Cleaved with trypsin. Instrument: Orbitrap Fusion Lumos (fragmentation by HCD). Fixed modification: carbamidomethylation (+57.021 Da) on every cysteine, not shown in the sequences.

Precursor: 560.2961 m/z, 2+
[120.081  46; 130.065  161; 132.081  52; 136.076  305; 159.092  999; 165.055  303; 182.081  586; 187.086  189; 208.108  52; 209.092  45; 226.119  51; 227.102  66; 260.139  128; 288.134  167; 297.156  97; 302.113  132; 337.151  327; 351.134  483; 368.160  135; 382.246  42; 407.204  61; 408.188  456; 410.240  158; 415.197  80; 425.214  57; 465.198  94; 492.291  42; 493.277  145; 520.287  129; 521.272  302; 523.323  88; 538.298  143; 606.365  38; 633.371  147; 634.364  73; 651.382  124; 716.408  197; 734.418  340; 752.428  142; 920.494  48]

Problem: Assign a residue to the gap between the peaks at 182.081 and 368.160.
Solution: Delta = 186.079; match: tryptophan (W) (residue mass 186.079).

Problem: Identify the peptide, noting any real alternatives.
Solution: QPQAIITWY, probability 0.99

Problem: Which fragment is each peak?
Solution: 136.076 -> imm Y | 159.092 -> imm W | 182.081 -> y1 | 208.108 -> b2-H2O | 209.092 -> b2-NH3 | 226.119 -> b2 | 260.139 -> internal-TW-CO | 288.134 -> internal-TW | 297.156 -> internal-PQA | 337.151 -> b3-NH3 | 368.160 -> y2 | 407.204 -> b4-H2O | 408.188 -> b4-NH3 | 410.240 -> internal-PQAI | 425.214 -> b4 | 520.287 -> b5-H2O | 521.272 -> b5-NH3 | 523.323 -> internal-PQAII | 538.298 -> b5 | 633.371 -> b6-H2O | 651.382 -> b6 | 734.418 -> b7-H2O | 752.428 -> b7 | 920.494 -> b8-H2O

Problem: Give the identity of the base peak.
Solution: mz=159.092; ion=imm W; description=the immonium ion of tryptophan